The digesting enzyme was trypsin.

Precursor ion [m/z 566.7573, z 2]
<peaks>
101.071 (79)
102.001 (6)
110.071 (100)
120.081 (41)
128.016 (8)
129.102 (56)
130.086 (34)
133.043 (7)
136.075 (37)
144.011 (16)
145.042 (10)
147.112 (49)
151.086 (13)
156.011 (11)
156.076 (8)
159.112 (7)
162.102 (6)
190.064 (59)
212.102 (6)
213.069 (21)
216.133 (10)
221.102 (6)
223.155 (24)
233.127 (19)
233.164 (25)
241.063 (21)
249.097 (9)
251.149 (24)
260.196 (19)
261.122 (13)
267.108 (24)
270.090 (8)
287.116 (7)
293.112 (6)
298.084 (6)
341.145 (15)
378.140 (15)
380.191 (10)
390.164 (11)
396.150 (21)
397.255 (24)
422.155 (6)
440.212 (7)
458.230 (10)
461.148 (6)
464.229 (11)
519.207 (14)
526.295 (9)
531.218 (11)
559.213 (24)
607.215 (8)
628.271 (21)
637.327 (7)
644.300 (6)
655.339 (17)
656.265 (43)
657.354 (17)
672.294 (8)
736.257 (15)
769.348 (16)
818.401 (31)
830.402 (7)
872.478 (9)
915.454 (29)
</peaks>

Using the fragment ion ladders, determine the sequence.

The 2+ precursor at m/z 566.7573 corresponds to a neutral mass of 1131.500 Da.

y ions, from the C-terminus, starting at water plus a proton (19.018):
y1 147.112: +128.094 = K
y2 260.196: +113.084 = L/I
y3 397.255: +137.059 = H
y4 526.295: +129.040 = E
y5 655.339: +129.044 = E
y6 818.401: +163.062 = Y
y7 915.454: +97.053 = P
Gap between the last y ion and the whole peptide (MH+): 217.05 = C(+57.02) with the terminal +57.02

Here is the b series, read from the N-terminus and starting from a proton (1.007):
b? 607.215: +606.208 = a gap, not read here
b? 736.257: +129.042 = E
From the last b ion to the whole peptide (MH+ - H2O): 378.24 = a gap, not read here

Assigned peptide (+57.02)-C(+57.02)PYEEHIK, theoretical mass 1131.502 Da. Telling L from I takes more than these masses.

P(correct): 0.90
Fragment matches: H immonium = 110.071; y1-18 = 129.102; y1-17 = 130.086; C(cam) immonium = 133.043; Y immonium = 136.075; y1 = 147.112; a1 = 190.064; y2 = 260.196; a2 = 287.116; internal EEH-18 = 378.140; internal EHI = 380.191; internal PYE = 390.164; internal EEH = 396.150; y3 = 397.255; internal YEE = 422.155; y7^2 = 458.230; internal PYEE = 519.207; y4 = 526.295; internal YEEH = 559.213; b4 = 607.215; y5-18 = 637.327; y5 = 655.339; internal PYEEH = 656.265; b5 = 736.257; internal PYEEHI = 769.348; y6 = 818.401; y7 = 915.454